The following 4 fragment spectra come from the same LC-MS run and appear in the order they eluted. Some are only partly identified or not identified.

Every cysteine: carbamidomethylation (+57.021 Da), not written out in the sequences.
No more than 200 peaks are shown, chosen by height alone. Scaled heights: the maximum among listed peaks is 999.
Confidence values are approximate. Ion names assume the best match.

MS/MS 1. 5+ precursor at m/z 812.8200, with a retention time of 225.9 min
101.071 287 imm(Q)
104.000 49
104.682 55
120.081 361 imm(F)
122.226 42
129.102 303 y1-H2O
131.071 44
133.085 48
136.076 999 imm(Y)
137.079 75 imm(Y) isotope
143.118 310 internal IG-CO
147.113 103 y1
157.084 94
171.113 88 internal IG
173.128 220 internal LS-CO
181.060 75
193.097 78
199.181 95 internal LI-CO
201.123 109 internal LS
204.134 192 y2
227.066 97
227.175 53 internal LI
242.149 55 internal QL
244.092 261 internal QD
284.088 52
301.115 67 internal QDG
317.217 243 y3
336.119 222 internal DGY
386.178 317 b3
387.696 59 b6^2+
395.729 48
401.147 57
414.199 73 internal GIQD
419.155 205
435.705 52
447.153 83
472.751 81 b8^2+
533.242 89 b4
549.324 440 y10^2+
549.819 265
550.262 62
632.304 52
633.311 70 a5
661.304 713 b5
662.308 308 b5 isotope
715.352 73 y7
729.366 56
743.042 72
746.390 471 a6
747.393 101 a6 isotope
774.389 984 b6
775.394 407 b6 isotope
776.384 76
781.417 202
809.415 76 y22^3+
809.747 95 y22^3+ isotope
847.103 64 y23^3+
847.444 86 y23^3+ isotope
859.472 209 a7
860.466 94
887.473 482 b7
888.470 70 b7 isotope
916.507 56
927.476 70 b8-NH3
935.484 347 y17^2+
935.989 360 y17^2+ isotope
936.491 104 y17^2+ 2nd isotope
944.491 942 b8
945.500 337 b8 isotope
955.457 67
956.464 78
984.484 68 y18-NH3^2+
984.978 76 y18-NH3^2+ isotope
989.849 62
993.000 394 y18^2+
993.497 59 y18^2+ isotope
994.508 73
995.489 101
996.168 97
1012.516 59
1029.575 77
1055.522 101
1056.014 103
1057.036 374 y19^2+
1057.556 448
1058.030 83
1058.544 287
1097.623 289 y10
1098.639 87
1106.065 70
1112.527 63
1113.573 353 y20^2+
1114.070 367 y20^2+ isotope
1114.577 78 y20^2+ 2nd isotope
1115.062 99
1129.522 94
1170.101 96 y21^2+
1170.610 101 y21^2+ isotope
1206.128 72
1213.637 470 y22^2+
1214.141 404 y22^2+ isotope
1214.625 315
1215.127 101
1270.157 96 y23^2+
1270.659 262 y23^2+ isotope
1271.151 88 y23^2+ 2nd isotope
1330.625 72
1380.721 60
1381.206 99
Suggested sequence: RNDFQLIGIQDGYLSLLQDSGEVREDLRLPEGDLGK picked at isotope +1
ID confidence: likely, 65%
Next best: RNDFQLIGIQ(deam)DGYLSLLQDSGEVREDLRLPEGDLGK - long shot, 25%
The 1 Da shift has two readings: isotope or deamidation.

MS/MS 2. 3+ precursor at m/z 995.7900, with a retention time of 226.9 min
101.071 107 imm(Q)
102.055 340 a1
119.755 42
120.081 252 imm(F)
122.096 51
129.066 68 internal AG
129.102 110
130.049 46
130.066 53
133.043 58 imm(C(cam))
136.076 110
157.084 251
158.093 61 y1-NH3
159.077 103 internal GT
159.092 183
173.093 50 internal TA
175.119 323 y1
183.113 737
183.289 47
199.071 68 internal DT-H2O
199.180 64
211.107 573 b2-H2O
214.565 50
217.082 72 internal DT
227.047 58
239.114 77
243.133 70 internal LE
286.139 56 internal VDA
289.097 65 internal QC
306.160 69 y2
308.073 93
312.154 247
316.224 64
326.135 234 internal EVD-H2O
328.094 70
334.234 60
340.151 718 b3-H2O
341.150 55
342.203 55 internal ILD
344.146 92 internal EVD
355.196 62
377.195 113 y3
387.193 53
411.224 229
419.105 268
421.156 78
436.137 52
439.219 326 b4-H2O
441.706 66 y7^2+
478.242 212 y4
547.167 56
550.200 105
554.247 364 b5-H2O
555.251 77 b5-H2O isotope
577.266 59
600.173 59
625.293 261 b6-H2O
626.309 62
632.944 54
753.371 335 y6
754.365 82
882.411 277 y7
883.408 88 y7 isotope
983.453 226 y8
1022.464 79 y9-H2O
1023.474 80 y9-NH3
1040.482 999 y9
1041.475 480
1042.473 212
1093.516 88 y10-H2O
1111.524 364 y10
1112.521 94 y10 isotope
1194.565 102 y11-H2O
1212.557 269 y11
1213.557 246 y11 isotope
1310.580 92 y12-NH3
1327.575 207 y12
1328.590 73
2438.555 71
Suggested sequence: Q(deam)VEVDAQQCMLEILDTAGTEQFTAMR
ID confidence: likely, 75%
Next best: QVEVDAQ(deam)QCMLEILDTAGTEQFTAMR - long shot, 5%; QVEVDAQQ(deam)CMLEILDTAGTEQFTAMR - long shot, 5%
The peaks do not settle the modification site.

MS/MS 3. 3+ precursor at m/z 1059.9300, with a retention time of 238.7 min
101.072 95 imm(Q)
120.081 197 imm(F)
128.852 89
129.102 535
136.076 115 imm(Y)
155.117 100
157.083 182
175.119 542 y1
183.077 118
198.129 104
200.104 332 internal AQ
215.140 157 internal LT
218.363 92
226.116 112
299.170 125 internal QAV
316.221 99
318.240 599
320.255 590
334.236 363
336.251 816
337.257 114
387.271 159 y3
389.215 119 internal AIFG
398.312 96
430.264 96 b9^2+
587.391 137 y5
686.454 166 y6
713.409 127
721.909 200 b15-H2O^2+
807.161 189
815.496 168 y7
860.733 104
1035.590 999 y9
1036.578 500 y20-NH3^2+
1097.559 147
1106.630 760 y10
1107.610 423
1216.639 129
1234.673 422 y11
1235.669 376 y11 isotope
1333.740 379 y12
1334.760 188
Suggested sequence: KIAIFGATGQTGLTTLAQAVQAGYEVTVLVR picked at isotope +1
ID confidence: very likely, 85%
Next best: something unlisted - long shot, 15%
Modified residues: none | Order not shown by the fragments: K1-G9, Q10-A19, G23-Y24, T27-V28, L29-V30

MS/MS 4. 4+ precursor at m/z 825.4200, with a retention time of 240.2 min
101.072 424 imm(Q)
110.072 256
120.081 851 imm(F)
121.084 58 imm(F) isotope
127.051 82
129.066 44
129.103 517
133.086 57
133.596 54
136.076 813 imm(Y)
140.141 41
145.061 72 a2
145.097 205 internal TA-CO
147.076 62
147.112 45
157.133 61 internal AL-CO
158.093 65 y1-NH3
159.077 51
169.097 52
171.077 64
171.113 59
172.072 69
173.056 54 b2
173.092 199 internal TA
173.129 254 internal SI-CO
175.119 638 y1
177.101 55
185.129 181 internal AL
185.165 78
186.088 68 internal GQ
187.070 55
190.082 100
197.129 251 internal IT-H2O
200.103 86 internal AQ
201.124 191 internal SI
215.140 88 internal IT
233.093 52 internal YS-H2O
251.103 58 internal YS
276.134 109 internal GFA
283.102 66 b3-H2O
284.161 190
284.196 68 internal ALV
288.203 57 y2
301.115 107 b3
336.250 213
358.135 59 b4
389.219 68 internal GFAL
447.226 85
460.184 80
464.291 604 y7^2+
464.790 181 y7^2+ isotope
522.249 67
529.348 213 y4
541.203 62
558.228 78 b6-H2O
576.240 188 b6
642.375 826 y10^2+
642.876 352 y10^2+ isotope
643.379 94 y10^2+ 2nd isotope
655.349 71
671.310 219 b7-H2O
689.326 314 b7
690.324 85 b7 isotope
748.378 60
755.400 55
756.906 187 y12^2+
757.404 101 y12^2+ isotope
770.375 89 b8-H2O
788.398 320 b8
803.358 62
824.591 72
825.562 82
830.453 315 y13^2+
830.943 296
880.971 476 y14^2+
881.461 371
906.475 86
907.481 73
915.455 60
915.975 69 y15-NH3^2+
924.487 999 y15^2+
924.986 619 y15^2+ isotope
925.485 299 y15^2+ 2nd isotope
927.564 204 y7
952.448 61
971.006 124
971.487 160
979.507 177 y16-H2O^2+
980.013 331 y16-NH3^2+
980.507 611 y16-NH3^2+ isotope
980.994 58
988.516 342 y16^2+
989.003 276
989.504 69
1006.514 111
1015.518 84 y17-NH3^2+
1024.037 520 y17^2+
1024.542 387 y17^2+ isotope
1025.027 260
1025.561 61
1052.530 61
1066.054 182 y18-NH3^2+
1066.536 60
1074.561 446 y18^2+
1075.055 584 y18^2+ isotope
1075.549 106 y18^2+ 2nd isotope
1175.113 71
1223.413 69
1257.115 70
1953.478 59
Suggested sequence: N(deam)GQGFALVYSITAQSTFNDLQDLREQILR
ID confidence: very likely, 95%
Modified residues: deamidation on N1 | Precursor error: -3.7 ppm | Order not shown by the fragments: N1-G2, F5-A6, Y9-I11, N18-D19, L20-D22, L23-E25, Q26-I27

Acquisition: The sample was sourced from Homo sapiens. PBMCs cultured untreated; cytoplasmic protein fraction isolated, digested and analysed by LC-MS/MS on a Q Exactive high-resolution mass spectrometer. The protein sample was treated with trypsin for digestion. Dissociation method: HCD.